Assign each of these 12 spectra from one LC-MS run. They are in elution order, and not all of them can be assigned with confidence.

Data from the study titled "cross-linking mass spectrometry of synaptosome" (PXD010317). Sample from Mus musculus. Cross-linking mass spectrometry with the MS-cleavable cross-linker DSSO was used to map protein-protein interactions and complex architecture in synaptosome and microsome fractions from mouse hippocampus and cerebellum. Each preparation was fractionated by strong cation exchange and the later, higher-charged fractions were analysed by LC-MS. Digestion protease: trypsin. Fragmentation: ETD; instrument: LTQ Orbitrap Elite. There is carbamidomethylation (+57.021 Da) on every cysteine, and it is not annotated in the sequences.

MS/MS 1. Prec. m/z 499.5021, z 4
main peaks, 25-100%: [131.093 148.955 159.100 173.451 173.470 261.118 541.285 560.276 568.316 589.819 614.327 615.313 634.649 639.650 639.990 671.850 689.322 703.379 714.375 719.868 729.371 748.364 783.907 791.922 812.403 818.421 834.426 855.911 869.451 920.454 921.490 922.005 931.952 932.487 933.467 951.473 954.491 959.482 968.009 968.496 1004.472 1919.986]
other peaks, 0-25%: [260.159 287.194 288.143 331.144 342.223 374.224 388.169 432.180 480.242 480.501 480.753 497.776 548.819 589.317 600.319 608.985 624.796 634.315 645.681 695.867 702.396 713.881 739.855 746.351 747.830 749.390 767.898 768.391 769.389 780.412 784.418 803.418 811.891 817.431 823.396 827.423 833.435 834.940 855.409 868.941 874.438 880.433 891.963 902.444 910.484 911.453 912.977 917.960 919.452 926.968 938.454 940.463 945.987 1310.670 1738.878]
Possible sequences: {"IEDSSGFSHPGPPPLSSRK": "90%"}
PTMs: none
Formula: C87H135N25O29
Precursor mass error: -3.2 ppm
Observed mass: 1993.979 Da
Order taken from the database: I1-E2, S5-G6, F7-L15
Matched peaks: 131.093 z1, 260.159 c2, 287.194 z2, 374.224 z3, 541.285 z16³⁺, 695.867 z13²⁺, 767.898 z15²⁺, 768.391 c15²⁺, 811.891 c16²⁺, 855.409 c17²⁺, 855.911 c17²⁺ iso1, 868.941 z17²⁺, 933.467 c18²⁺

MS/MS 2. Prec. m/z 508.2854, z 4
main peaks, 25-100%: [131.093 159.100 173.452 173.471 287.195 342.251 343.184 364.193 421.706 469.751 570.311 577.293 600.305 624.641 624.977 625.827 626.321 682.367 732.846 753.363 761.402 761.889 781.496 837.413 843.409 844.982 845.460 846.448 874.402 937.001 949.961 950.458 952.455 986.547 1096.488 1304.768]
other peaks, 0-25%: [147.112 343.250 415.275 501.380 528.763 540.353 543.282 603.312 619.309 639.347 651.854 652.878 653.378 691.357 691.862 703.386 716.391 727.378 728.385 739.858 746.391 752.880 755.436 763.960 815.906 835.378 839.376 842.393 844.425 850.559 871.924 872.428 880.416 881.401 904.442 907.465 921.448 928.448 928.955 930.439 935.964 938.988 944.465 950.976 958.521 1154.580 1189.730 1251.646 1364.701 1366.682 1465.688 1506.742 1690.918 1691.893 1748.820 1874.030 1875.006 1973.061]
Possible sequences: {"VKPTPQLLPPTDRPMSPR": "90%"}
PTMs: none
Formula: C90H152N26O25S
Precursor mass error: -0.9 ppm
Observed mass: 2029.112 Da
Order taken from the database: V1-P3, T4-P5, L8-T11, R13-M15, S16-P17
Matched peaks: 159.100 z1, 342.251 c3, 343.184 z3, 364.193 z6²⁺, 421.706 z7²⁺, 540.353 c5, 625.827 z11²⁺, 652.878 c12²⁺, 653.378 c12²⁺ iso1, 682.367 z12²⁺, 727.378 z6, 728.385 z6+H, 746.391 z13²⁺, 781.496 c7, 842.393 z7, 843.409 z7+H, 844.982 c15²⁺, 845.460 z15²⁺, 944.465 z8+H, 1189.730 c11, 1251.646 z11+H, 1304.768 c12

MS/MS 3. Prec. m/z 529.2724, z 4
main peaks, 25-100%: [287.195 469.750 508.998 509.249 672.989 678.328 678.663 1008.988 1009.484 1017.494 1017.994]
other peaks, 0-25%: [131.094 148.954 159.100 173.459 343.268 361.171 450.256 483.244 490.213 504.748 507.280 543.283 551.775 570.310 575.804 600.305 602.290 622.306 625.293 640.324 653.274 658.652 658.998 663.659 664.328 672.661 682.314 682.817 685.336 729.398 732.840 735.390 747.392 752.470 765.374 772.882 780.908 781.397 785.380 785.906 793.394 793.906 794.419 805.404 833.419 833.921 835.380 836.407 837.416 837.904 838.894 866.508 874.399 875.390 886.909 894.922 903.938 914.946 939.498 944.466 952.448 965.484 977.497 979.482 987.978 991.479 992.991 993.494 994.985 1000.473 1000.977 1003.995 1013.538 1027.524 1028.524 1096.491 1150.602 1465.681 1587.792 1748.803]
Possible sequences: {"LVLQPPSNM(+15.99)HETLDGYRK": "99%"}
PTMs: oxidation on M9
Formula: C92H148N26O29S
Precursor mass error: -1.0 ppm
Observed mass: 2113.060 Da
Order taken from the database: L1-L3, Q4-S7
Matched peaks: 131.094 z1, 287.195 z2, 343.268 c3, 450.256 z3, 483.244 z8²⁺, 507.280 z4, 551.775 z9²⁺, 575.804 c10²⁺, 622.306 z5, 625.293 z10²⁺, 640.324 c11²⁺, 682.314 z11²⁺, 682.817 z11²⁺ iso1, 735.390 z6, 747.392 c13²⁺, 752.470 c7, 833.419 c15²⁺, 833.921 c15²⁺ iso1, 866.508 c8, 886.909 z15²⁺, 914.946 c16²⁺, 965.484 z8, 992.991 c17²⁺, 993.494 c17²⁺ iso1, 1013.538 c9, 1150.602 c10

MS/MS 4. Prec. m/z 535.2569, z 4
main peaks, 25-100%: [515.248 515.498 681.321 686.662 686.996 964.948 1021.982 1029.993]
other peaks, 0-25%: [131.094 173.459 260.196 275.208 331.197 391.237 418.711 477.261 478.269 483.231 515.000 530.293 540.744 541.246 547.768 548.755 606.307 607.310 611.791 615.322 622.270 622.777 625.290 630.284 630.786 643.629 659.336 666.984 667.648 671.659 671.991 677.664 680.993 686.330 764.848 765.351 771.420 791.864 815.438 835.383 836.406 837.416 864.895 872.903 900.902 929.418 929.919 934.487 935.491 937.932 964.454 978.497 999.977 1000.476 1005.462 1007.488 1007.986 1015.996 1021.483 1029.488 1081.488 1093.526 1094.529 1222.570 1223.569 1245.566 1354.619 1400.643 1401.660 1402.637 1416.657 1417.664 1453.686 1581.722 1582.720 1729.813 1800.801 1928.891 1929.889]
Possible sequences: {"FSEDLHLSSTEVDDM(+15.99)IRK": "60%"}
Observed mass: 2136.998 Da
Matched peaks: 131.094 z1, 1005.462 z8

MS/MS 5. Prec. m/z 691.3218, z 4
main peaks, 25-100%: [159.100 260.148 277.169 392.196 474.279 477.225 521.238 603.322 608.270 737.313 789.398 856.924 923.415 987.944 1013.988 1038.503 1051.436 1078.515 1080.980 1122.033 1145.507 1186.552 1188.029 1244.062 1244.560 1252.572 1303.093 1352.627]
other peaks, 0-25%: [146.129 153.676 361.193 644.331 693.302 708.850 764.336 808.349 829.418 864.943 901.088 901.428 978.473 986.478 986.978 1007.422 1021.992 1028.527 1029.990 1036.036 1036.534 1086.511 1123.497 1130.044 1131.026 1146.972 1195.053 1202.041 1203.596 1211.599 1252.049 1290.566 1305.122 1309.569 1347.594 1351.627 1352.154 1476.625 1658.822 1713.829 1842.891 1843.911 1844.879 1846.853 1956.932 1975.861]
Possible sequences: {"KMDESEANEAPAGEAAAREWEITTR": "99%"}
PTMs: none
Formula: C114H180N34O44S
Precursor mass error: -1.2 ppm
Observed mass: 2761.258 Da
Order taken from the database: N8-E9, A10-A12, A15-R18
Matched peaks: 146.129 c1, 159.100 z1, 260.148 z2, 277.169 c2, 361.193 z3, 392.196 c3, 474.279 z4, 521.238 c4, 603.322 z5, 608.270 c5, 644.331 z11²⁺, 708.850 z12²⁺, 737.313 c6, 789.398 z6, 808.349 c7, 856.924 z16²⁺, 923.415 c18²⁺, 978.473 z18²⁺, 987.944 c19²⁺, 1013.988 z19²⁺, 1051.436 c9, 1078.515 z20²⁺, 1080.980 c20²⁺, 1122.033 z21²⁺, 1145.507 c21²⁺, 1186.552 z22²⁺, 1202.041 c22²⁺, 1244.062 z23²⁺, 1244.560 z23²⁺ iso1, 1252.572 c23²⁺, 1290.566 c12, 1303.093 c24²⁺, 1309.569 z24²⁺, 1347.594 c13, 1476.625 c14, 1842.891 z17+H, 1956.932 z18+H

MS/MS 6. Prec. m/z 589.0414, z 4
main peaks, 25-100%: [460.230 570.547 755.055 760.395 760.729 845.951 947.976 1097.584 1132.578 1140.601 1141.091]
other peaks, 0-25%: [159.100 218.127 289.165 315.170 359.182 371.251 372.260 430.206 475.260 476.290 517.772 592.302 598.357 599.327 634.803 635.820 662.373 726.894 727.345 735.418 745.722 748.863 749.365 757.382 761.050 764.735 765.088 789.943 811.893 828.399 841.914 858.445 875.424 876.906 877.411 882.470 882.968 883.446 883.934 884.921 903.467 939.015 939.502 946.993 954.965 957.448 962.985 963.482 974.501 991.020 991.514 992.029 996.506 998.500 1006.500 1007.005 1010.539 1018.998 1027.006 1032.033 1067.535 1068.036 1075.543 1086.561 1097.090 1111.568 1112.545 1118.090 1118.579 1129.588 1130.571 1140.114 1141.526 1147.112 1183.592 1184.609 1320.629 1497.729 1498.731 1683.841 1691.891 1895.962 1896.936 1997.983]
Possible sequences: {"GFHTIPSTDISM(+15.99)FTLSRDPSK": "90%"}
PTMs: oxidation on M12
Formula: C103H161N27O34S
Precursor mass error: -2.3 ppm
Observed mass: 2352.136 Da
Order taken from the database: G1-H3, I5-T8, D9-I10, S11-M12, F13-S16, D18-P19
Matched peaks: 218.127 z2, 359.182 c3, 430.206 z4, 460.230 c4, 517.772 z9²⁺, 634.803 z11²⁺, 748.863 z13²⁺, 749.365 z13²⁺ iso1, 858.445 c8, 884.921 c16²⁺, 947.976 z17²⁺, 962.985 c17²⁺, 963.482 c17²⁺ iso1, 998.500 z18²⁺, 1086.561 c10, 1112.545 c20²⁺, 1320.629 c12, 1497.729 z13+H, 1498.731 z13+H iso1

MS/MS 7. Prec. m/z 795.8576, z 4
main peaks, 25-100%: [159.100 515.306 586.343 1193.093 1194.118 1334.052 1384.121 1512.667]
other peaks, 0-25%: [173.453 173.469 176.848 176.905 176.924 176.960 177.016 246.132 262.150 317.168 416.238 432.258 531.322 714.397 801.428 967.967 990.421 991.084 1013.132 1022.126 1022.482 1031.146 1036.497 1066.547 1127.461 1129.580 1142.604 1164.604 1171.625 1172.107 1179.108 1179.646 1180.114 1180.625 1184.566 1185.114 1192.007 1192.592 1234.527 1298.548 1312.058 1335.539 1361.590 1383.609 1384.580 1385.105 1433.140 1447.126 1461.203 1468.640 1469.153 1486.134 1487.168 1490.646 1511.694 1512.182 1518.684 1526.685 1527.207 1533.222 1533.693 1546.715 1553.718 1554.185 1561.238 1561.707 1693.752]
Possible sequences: {"ENSESEGISCHYWSLFDGHAGSGAAVVASR": "90%"}
PTMs: only the fixed ones
Formula: C135H198N40O48S
Precursor mass error: +0.3 ppm
Observed mass: 3179.401 Da
Order taken from the database: E1-C10, Y12-G18, H19-G21, G23-A24
Matched peaks: 159.100 z1, 246.132 z2, 262.150 y2, 317.168 z3, 416.238 z4, 432.258 y4, 515.306 z5, 531.322 y5, 586.343 z6, 714.397 z8, 801.428 z9, 967.967 z19²⁺, 1036.497 z20²⁺, 1066.547 z12, 1234.527 c22²⁺, 1298.548 c24²⁺, 1334.052 c25²⁺, 1383.609 c26²⁺, 1384.121 c26²⁺ iso1, 1433.140 c27²⁺, 1468.640 c28²⁺, 1469.153 c28²⁺ iso1, 1512.182 c29²⁺

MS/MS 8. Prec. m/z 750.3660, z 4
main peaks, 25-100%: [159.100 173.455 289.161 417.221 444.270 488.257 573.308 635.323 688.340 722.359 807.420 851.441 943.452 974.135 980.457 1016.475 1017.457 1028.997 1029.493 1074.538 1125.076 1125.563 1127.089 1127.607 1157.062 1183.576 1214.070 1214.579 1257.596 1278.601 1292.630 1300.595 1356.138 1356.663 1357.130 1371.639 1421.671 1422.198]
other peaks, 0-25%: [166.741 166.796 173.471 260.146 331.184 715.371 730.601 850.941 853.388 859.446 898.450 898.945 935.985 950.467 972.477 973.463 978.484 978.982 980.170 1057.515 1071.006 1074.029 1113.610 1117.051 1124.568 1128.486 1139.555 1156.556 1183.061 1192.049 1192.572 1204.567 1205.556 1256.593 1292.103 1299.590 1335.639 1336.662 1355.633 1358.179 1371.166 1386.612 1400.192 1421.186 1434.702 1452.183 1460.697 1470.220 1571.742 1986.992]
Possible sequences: {"DRQAFSMYEPGSALKPFGGTPGDELATR": "99%"}
PTMs: none
Formula: C131H200N36O43S
Precursor mass error: +1.9 ppm
Observed mass: 2997.435 Da
Order taken from the database: D1-R2, E9-G11, A13-L14, K15-P16, T20-G22
Matched peaks: 159.100 z1, 260.146 z2, 289.161 c2, 331.184 z3, 417.221 c3, 444.270 z4, 488.257 c4, 573.308 z5, 635.323 c5, 688.340 z6, 715.371 z14²⁺, 722.359 c6, 807.420 z16²⁺, 850.941 z17²⁺, 851.441 z17²⁺ iso1, 853.388 c7, 898.450 c16²⁺, 898.945 c16²⁺ iso1, 943.452 z9, 1016.475 c8, 1028.997 c19²⁺, 1029.493 c19²⁺ iso1, 1057.515 z11, 1074.029 z21²⁺, 1074.538 z21²⁺ iso1, 1139.555 z22²⁺, 1156.556 c22²⁺, 1157.062 c22²⁺ iso1, 1183.061 z23²⁺, 1204.567 z12, 1214.070 c23²⁺, 1214.579 c23²⁺ iso1, 1256.593 z24²⁺, 1278.601 c24²⁺, 1292.103 z25²⁺, 1299.590 c11, 1300.595 c11 iso1, 1356.138 z26²⁺, 1386.612 c12, 1421.186 c27²⁺

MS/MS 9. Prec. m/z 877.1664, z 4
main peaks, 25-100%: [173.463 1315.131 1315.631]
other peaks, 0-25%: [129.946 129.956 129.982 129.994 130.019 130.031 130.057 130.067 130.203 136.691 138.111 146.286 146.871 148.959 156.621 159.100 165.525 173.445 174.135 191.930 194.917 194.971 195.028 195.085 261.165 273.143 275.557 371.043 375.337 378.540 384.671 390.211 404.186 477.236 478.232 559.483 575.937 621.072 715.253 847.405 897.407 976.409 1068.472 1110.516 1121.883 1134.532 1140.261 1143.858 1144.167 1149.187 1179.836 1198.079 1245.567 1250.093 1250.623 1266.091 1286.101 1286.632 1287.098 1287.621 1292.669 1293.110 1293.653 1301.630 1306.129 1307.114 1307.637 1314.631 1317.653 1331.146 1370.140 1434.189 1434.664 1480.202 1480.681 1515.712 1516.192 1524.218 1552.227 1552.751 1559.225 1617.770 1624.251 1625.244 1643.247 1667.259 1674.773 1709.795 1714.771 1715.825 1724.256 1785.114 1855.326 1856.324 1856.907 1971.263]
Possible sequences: {"RSESYQEDIYPPTAAAQPSLTAHEWLSGMNR": "90%"}
PTMs: none
Formula: C152H229N43O51S
Precursor mass error: -0.1 ppm
Observed mass: 3504.636 Da
Order taken from the database: D8-H23, W25-L26, S27-G28
Matched peaks: 159.100 z1, 174.135 c1, 261.165 c2, 273.143 z2, 390.211 c3, 404.186 z3, 477.236 c4, 847.405 z7, 897.407 c7, 1266.091 c23²⁺, 1370.140 z25²⁺, 1434.189 z26²⁺, 1480.202 c26²⁺, 1515.712 z27²⁺, 1552.227 c28²⁺, 1559.225 z28²⁺, 1617.770 c29²⁺, 1667.259 z30²⁺, 1674.773 c30²⁺

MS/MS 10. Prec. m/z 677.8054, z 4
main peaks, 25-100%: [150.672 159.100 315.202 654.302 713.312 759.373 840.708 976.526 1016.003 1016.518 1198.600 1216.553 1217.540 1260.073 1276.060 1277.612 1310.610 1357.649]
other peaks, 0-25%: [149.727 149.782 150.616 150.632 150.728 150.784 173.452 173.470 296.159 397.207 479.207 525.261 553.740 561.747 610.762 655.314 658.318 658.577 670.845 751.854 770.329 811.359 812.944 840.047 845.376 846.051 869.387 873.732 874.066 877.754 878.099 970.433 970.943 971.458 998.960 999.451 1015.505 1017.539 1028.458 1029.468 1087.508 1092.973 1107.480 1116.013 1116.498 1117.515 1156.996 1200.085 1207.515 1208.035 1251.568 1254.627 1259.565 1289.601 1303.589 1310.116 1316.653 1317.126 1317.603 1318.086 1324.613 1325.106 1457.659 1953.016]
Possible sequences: {"SSSAESFGLFSCVINGEEHEQTHR": "99%"}
PTMs: only the fixed ones
Formula: C113H170N34O42S
Precursor mass error: -0.3 ppm
Observed mass: 2707.192 Da
Order taken from the database: S3-E5, S6-F7, L9-S11, C12-I14, G16-H19
Matched peaks: 159.100 z1, 296.159 z2, 397.207 z3, 479.207 c5, 525.261 z4, 553.740 z9²⁺, 610.762 z10²⁺, 654.302 z5, 655.314 z5+H, 713.312 c7, 770.329 c8, 840.047 z22³⁺, 970.433 z16²⁺, 998.960 z17²⁺, 1028.458 c19²⁺, 1092.973 c20²⁺, 1107.480 z9+H, 1116.013 z19²⁺, 1117.515 c11, 1156.996 c21²⁺, 1207.515 c22²⁺, 1259.565 z22²⁺, 1276.060 c23²⁺

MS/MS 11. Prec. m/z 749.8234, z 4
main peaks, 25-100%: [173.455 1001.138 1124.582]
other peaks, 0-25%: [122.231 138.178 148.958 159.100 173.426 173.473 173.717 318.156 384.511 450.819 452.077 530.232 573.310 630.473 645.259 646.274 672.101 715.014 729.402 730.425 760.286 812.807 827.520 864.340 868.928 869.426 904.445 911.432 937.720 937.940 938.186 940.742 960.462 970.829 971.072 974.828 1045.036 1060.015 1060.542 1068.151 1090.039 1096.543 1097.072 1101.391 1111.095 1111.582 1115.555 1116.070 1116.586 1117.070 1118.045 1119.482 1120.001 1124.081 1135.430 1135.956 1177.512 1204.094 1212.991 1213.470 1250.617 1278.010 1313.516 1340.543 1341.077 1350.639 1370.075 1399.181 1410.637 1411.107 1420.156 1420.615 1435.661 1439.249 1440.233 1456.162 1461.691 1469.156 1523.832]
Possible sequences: {"YHDPDDEPDCAPPFDFAFDREALTR": "90%"}
PTMs: only the fixed ones
Formula: C132H182N34O45S
Precursor mass error: -2.5 ppm
Observed mass: 2995.264 Da
Order taken from the database: Y1-H2, D3-P4, E7-C10, A11-D19, E21-T24
Matched peaks: 159.100 z1, 318.156 c2, 530.232 c4, 573.310 z5, 645.259 c5, 729.402 z6, 760.286 c6, 868.928 z15²⁺, 869.426 z15²⁺ iso1, 1212.991 c20²⁺

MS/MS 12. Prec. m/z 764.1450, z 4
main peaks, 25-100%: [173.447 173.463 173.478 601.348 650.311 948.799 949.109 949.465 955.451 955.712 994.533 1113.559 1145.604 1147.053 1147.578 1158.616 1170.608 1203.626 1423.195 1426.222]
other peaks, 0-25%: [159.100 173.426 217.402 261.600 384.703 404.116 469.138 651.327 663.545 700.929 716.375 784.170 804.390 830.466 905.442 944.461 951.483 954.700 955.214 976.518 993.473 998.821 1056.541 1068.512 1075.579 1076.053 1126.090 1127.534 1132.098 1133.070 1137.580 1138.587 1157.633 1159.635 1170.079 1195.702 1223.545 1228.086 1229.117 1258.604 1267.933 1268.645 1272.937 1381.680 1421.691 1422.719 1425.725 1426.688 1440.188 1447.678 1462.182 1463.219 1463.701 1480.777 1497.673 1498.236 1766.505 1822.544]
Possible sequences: {"STYPPSGPTYRGPVPWHTINLDLPPYK": "90%"}
PTMs: none
Formula: C144H209N35O39
Precursor mass error: +2.0 ppm
Observed mass: 3052.551 Da
Order taken from the database: S1-S6, G7-P8, R11-P15, W16-H17, T18-I19, L23-K27
Matched peaks: 601.348 z5, 650.311 c6, 716.375 z6, 804.390 c8, 830.466 z7+H, 905.442 c9, 949.465 c17²⁺, 1056.541 c19²⁺, 1068.512 c10, 1075.579 z18²⁺, 1113.559 c20²⁺, 1126.090 z19²⁺, 1157.633 z10, 1170.079 c21²⁺, 1480.777 z12